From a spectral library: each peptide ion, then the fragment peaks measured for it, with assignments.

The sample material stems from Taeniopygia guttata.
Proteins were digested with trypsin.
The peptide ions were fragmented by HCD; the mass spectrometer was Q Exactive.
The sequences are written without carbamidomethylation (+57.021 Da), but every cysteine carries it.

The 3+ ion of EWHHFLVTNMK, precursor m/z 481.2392
- 101.07, int 536
- 102.06, int 1146 (a1+)
- 104.05, int 1877 (imm M)
- 110.07, int 4629 (imm H)
- 119.08, int 1364
- 120.08, int 8818 (imm F)
- 128.08, int 324
- 129.07, int 1057
- 129.10, int 10000 (y1-H2O+)
- 130.07, int 971
- 130.09, int 2568 (y1-NH3+)
- 132.08, int 729
- 136.08, int 565
- 143.12, int 261
- 147.11, int 3052 (y1+)
- 152.07, int 320
- 153.07, int 317
- 157.06, int 1532
- 157.13, int 1052
- 159.09, int 604 (imm W)
- 161.09, int 285
- 170.06, int 332
- 175.12, int 1037
- 183.08, int 332
- 183.11, int 542 (int VT-H2O)
- 185.13, int 1015
- 185.16, int 1439 (int LV-CO)
- 187.09, int 391
- 201.12, int 1208 (int VT)
- 213.16, int 673 (int LV)
- 216.10, int 1771 (int TN)
- 218.10, int 280
- 221.13, int 1129
- 229.13, int 299
- 233.16, int 861 (int FL-CO)
- 237.12, int 530
- 238.16, int 286
- 242.19, int 448
- 247.13, int 497 (int HH-CO)
- 249.12, int 333
- 253.12, int 428
- 257.14, int 323 (int HF-CO)
- 258.10, int 605
- 260.14, int 278 (y2-H2O+)
- 261.16, int 301 (int FL)
- 265.12, int 353
- 270.12, int 1270
- 272.62, int 437
- 275.12, int 1204 (int HH)
- 278.15, int 1990 (y2+)
- 281.11, int 307
- 285.14, int 469 (int HF)
- 286.15, int 273
- 286.62, int 439 (b4-H2O++)
- 288.13, int 860 (a2+)
- 297.16, int 525 (int VTN-H2O)
- 303.18, int 577
- 315.17, int 928 (int VTN)
- 324.15, int 428 (int WH)
- 346.16, int 1239
- 360.16, int 491 (b5-H2O++)
- 370.21, int 262
- 375.17, int 525 (y3-NH3+)
- 392.20, int 1174 (y3+)
- 398.22, int 284 (int HFL)
- 400.22, int 383
- 402.70, int 1705
- 404.18, int 314
- 407.19, int 374
- 416.70, int 365 (b6-H2O++)
- 422.19, int 280 (int HHF)
- 435.18, int 1764 (b3-H2O+)
- 453.19, int 684 (b3+)
- 459.27, int 2089
- 475.24, int 692 (b7++)
- 476.22, int 501 (y4-NH3+)
- 493.24, int 3457 (y4+)
- 495.26, int 533 (y8++)
- 507.75, int 471
- 544.24, int 1613
- 560.30, int 264
- 562.25, int 339 (a4+)
- 564.30, int 315
- 572.24, int 3118 (b4-H2O+)
- 574.30, int 752 (y5-H2O+)
- 590.25, int 613 (b4+)
- 592.31, int 3562 (y5+)
- 669.33, int 695
- 671.35, int 3811
- 685.32, int 505
- 691.31, int 601
- 705.40, int 1175 (y6+)
- 719.30, int 2362 (b5-H2O+)
- 737.31, int 357 (b5+)
- 799.44, int 426
- 832.39, int 1156 (b6-H2O+)
- 850.41, int 268
- 852.46, int 872 (y7+)
- 931.45, int 343 (b7-H2O+)
- 989.52, int 360 (y8+)
Estimated probability: 0.99

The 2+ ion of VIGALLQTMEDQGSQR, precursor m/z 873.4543
- 120.08, int 3879
- 127.09, int 1606
- 128.08, int 2483
- 129.07, int 4946
- 129.10, int 5347
- 130.09, int 2166
- 136.08, int 2335
- 143.08, int 732
- 146.09, int 858
- 147.08, int 851
- 147.11, int 2632
- 155.08, int 3386
- 158.09, int 837 (y1-NH3+)
- 167.08, int 2192
- 169.10, int 1320
- 171.08, int 1664
- 171.11, int 2197
- 175.12, int 10000 (y1+)
- 183.11, int 822
- 184.11, int 831
- 185.09, int 695
- 185.16, int 5049 (a2+)
- 186.09, int 2085
- 186.12, int 773
- 187.07, int 705
- 195.08, int 4585
- 197.13, int 2313
- 198.09, int 1224
- 199.18, int 2532
- 200.10, int 2008
- 200.14, int 1708
- 201.12, int 1956
- 204.14, int 728
- 209.09, int 715
- 212.10, int 2842
- 213.09, int 1321
- 213.16, int 3240 (b2+)
- 215.14, int 688
- 216.10, int 2910
- 217.08, int 873
- 226.12, int 3057
- 227.18, int 2157
- 228.10, int 695
- 228.13, int 1853
- 229.13, int 1746
- 240.10, int 2986
- 242.15, int 7969 (int IGA)
- 244.13, int 689
- 257.12, int 3838
- 258.11, int 3123
- 259.07, int 3794
- 261.15, int 831
- 270.18, int 3625 (b3+)
- 276.10, int 1946
- 283.14, int 2112
- 300.17, int 3518
- 304.16, int 1987
- 313.22, int 2015 (a4+)
- 324.12, int 1255
- 328.16, int 2681
- 339.13, int 756
- 341.14, int 858
- 341.22, int 5356 (b4+)
- 355.24, int 3638 (int LLQ)
- 362.20, int 1528
- 375.20, int 2764
- 387.13, int 859
- 388.12, int 2478
- 405.14, int 3748
- 409.28, int 1434
- 426.31, int 1716 (a5+)
- 446.24, int 3628
- 447.23, int 1703 (y4+)
- 454.30, int 2703 (b5+)
- 516.17, int 3679
- 557.27, int 804
- 574.29, int 2649
- 575.29, int 3650 (y5+)
- 628.30, int 2986
- 629.27, int 2360
- 662.32, int 1584
- 687.38, int 2749
- 690.31, int 1709 (y6+)
- 731.36, int 770
- 742.38, int 841
- 819.36, int 1749 (y7+)
- 848.42, int 792
- 850.43, int 706
- 950.39, int 3188 (y8+)
- 1012.50, int 739
- 1051.45, int 6147 (y9+)
- 1065.53, int 2776
- 1081.52, int 3074
- 1161.49, int 1584 (y10-H2O+)
- 1162.48, int 1975 (y10-NH3+)
- 1179.50, int 5581 (y10+)
- 1292.58, int 4573 (y11+)
- 1405.66, int 1965 (y12+)
- 1533.73, int 844 (y14+)
- 1534.71, int 726
Estimated probability: 0.90

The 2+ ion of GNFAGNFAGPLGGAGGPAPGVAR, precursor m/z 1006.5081
- 144.96, int 386
- 145.07, int 122
- 155.04, int 145 (b2-NH3+)
- 172.07, int 1626 (b2+)
- 175.12, int 1340 (y1+)
- 183.15, int 126
- 198.09, int 172
- 219.11, int 383 (int FA)
- 224.07, int 166
- 226.12, int 114 (int AGP)
- 243.11, int 433 (int AGN)
- 246.16, int 1331 (y2+)
- 262.12, int 401 (int NF)
- 271.11, int 507
- 274.12, int 718
- 291.14, int 202 (a3+)
- 301.13, int 150 (b3-H2O+)
- 319.14, int 2683 (b3+)
- 333.15, int 180 (int NFA)
- 345.16, int 995
- 362.18, int 451 (a4+)
- 371.17, int 206
- 373.15, int 908 (b4-NH3+)
- 390.18, int 1426 (b4+)
- 399.17, int 439
- 400.16, int 124
- 402.18, int 727
- 402.24, int 280
- 416.19, int 182
- 421.19, int 214
- 430.17, int 525 (b5-NH3+)
- 447.20, int 619 (b5+)
- 461.22, int 117
- 482.27, int 386 (y5-NH3+)
- 492.22, int 392
- 499.19, int 1110
- 499.30, int 4631 (y5+)
- 500.21, int 187
- 516.22, int 385
- 518.23, int 127
- 520.22, int 164
- 521.23, int 117
- 526.20, int 175
- 527.19, int 1069
- 537.24, int 185
- 543.22, int 125
- 544.22, int 2125 (b6-NH3+)
- 563.27, int 127
- 570.34, int 167 (y6+)
- 587.26, int 152
- 591.26, int 137
- 615.25, int 163
- 618.26, int 132
- 646.26, int 941
- 656.25, int 136
- 663.29, int 420
- 667.39, int 1488 (y7+)
- 673.27, int 348
- 674.26, int 771
- 680.31, int 127 (a7+)
- 690.30, int 150 (b7-H2O+)
- 691.28, int 1685 (b7-NH3+)
- 708.31, int 853 (b7+)
- 717.29, int 476
- 724.41, int 1100 (y8+)
- 727.28, int 159
- 734.32, int 385
- 735.38, int 281
- 744.31, int 182
- 745.30, int 815
- 761.34, int 214 (b8-H2O+)
- 762.32, int 1268 (b8-NH3+)
- 766.38, int 137
- 774.32, int 136
- 779.34, int 598 (b8+)
- 781.28, int 166
- 781.43, int 2524 (y9+)
- 784.30, int 154
- 801.32, int 126
- 802.32, int 456
- 819.34, int 574 (b9-NH3+)
- 836.37, int 408 (b9+)
- 852.47, int 927 (y10+)
- 909.49, int 2167 (y11+)
- 966.51, int 4856 (y12+)
- 1029.47, int 176 (b11-NH3+)
- 1079.59, int 551 (y13+)
- 1176.65, int 5518 (y14+)
- 1177.39, int 151
- 1216.66, int 208
- 1233.67, int 10000 (y15+)
- 1233.94, int 143
- 1235.00, int 137
- 1304.71, int 6548 (y16+)
- 1451.78, int 1990 (y17+)
- 1452.76, int 1445
- 1565.81, int 676 (y18+)
- 1566.80, int 405
- 1622.84, int 1406 (y19+)
- 1693.86, int 179 (y20+)
Estimated probability: 0.99

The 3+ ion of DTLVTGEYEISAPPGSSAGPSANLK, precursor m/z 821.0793
- 169.10, int 919 (int AP)
- 171.11, int 432
- 173.09, int 720
- 175.12, int 3276
- 183.11, int 798 (int VT-H2O)
- 185.09, int 458 (int PS)
- 185.17, int 2269 (int LV-CO)
- 186.09, int 894 (int AN)
- 186.12, int 1266
- 187.11, int 422
- 189.09, int 964 (a2+)
- 191.12, int 680
- 195.11, int 417 (int PP)
- 199.07, int 1732 (b2-H2O+)
- 199.18, int 1349
- 200.14, int 354 (int NL-CO)
- 201.12, int 1050 (int VT)
- 204.13, int 416
- 212.10, int 814
- 213.09, int 954
- 213.16, int 2042 (int LV)
- 214.12, int 878
- 215.10, int 449
- 215.14, int 1444 (int TL)
- 216.10, int 775 (int SAG)
- 217.08, int 2042 (b2+)
- 219.11, int 819
- 227.18, int 1541
- 228.13, int 406 (int NL)
- 235.11, int 480
- 243.13, int 846 (int EI)
- 246.15, int 459
- 252.13, int 341 (int PPG)
- 254.15, int 440
- 259.09, int 345
- 260.20, int 843 (y2+)
- 284.16, int 439
- 287.13, int 372
- 288.12, int 922 (int TGE)
- 293.11, int 2000 (int EY)
- 298.17, int 378
- 311.17, int 370
- 312.16, int 6064 (b3-H2O+)
- 314.21, int 821 (int TLV)
- 330.17, int 3840 (b3+)
- 339.17, int 734 (int PPGS)
- 374.24, int 481 (y3+)
- 387.19, int 396 (int VTGE)
- 408.19, int 408
- 427.21, int 472
- 429.23, int 1541 (b4+)
- 470.22, int 374
- 473.17, int 342
- 479.17, int 356
- 512.27, int 383 (b5-H2O+)
- 530.28, int 811 (b5+)
- 543.29, int 1438 (y12++)
- 562.21, int 374
- 569.29, int 438 (b6-H2O+)
- 580.22, int 1667
- 591.81, int 8779 (y13++)
- 629.37, int 1532 (y6+)
- 662.32, int 422 (y15-NH3++)
- 680.32, int 868
- 686.38, int 2289 (y7+)
- 687.38, int 482
- 691.35, int 1356
- 692.34, int 432
- 693.32, int 922
- 698.33, int 416 (b7-H2O+)
- 705.32, int 378
- 716.35, int 1410 (b7+)
- 732.34, int 375
- 757.41, int 1125 (y8+)
- 762.32, int 400
- 780.35, int 351
- 792.36, int 781
- 803.37, int 398
- 808.38, int 367
- 809.38, int 381
- 844.45, int 911 (y9+)
- 851.39, int 358
- 862.39, int 367
- 879.41, int 1086 (b8+)
- 923.42, int 1288
- 931.47, int 868 (y10+)
- 939.46, int 446
- 973.46, int 665
- 988.50, int 1663 (y11+)
- 990.45, int 911 (b9-H2O+)
- 1008.47, int 1426
- 1036.49, int 958
- 1054.50, int 412
- 1085.56, int 5791 (y12+)
- 1121.52, int 397 (b10+)
- 1164.60, int 953 (y13-H2O+)
- 1182.61, int 10000 (y13+)
- 1253.65, int 816 (y14+)
- 1340.67, int 959 (y15+)
- 1341.66, int 388
Estimated probability: 0.99

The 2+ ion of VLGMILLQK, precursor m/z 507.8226
- 72.08, int 8242 (imm V)
- 84.08, int 541 (imm K-NH3)
- 86.10, int 10000 (imm L/I)
- 86.11, int 141
- 101.07, int 262 (imm Q)
- 104.05, int 173 (imm M)
- 110.07, int 518
- 120.08, int 774
- 129.07, int 114
- 129.10, int 677 (y1-H2O+)
- 130.09, int 472 (y1-NH3+)
- 136.08, int 158
- 147.11, int 729 (y1+)
- 161.09, int 125
- 171.11, int 154 (int LG)
- 183.15, int 508
- 185.15, int 186
- 185.16, int 7280 (a2+)
- 208.09, int 198
- 209.14, int 266
- 211.14, int 432
- 213.16, int 1582 (b2+)
- 217.13, int 883
- 221.13, int 143
- 227.17, int 193 (int IL)
- 240.14, int 138
- 242.15, int 556 (int LQ)
- 245.13, int 450
- 249.12, int 509
- 257.16, int 245 (y2-H2O+)
- 258.14, int 587 (y2-NH3+)
- 260.20, int 217
- 270.18, int 676 (b3+)
- 275.17, int 656 (y2+)
- 302.15, int 1621 (int LGM)
- 322.19, int 168
- 387.24, int 171
- 388.20, int 210
- 388.25, int 1021 (y3+)
- 415.24, int 1329 (int LGMI)
- 500.32, int 196
- 501.34, int 908 (y4+)
- 528.32, int 656
- 614.42, int 531 (y5+)
- 656.40, int 1002
- 745.46, int 205 (y6+)
- 802.49, int 2544 (y7+)
- 901.54, int 138
- 915.56, int 571 (y8+)
- 916.55, int 147
Estimated probability: 0.99